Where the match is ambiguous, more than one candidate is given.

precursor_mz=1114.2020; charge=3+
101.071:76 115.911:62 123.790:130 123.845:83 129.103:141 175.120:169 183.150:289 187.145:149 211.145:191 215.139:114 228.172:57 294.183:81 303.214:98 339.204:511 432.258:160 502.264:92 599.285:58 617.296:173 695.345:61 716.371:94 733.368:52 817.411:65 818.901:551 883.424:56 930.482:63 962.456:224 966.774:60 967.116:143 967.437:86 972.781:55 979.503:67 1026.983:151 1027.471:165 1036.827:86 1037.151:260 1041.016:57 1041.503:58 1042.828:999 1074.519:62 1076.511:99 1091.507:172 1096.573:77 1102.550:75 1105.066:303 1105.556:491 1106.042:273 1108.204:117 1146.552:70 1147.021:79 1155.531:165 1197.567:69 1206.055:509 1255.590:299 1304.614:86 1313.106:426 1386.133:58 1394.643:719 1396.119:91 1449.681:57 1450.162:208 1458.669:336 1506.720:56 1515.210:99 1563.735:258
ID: LTPLQYDVTQEEGTEPPFRNEYWDEKR - confident
Molecular formula: C149H218N38O50 | Precursor mass error: +4.7 ppm | Intensity explained: 68% | Organism: Nitratidesulfovibrio vulgaris
Fragment matches:
175.120 y1
303.214 y2
432.258 y3
733.368 y5
818.901 y12 2+
883.424 y13 2+
962.456 y15 2+
1026.983 y16 2+
1091.507 y17 2+
1155.531 y18 2+
1206.055 y19 2+
1255.590 y20 2+
1313.106 y21 2+
1394.643 y22 2+
1458.669 y23 2+
1515.210 y24 2+
1563.735 y25 2+
1042.828 y25 3+
1076.511 y26 3+
215.139 b2
1304.614 b22 2+
1147.021 y18-NH3 2+
1386.133 y22-NH3 2+
1450.162 y23-NH3 2+
294.183 b3-H2O
187.145 a2
1108.204 p-H2O 3+
183.150 PL-CO internal
211.145 PL internal
339.204 PLQ internal
617.296 PLQYD internal
101.071 imm Q

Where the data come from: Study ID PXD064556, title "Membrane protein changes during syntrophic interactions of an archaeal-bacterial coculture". Species in the dataset: Nitratidesulfovibrio vulgaris str. Hildenborough and Methanococcus maripaludis S2. Recorded for this sample: material: whole cells; medium: CCMA medium, anaerobic, 37 °C; time: stationary phase. The proteins underwent trypsin digestion. Instrument: Orbitrap Exploris 480 (fragmentation by HCD).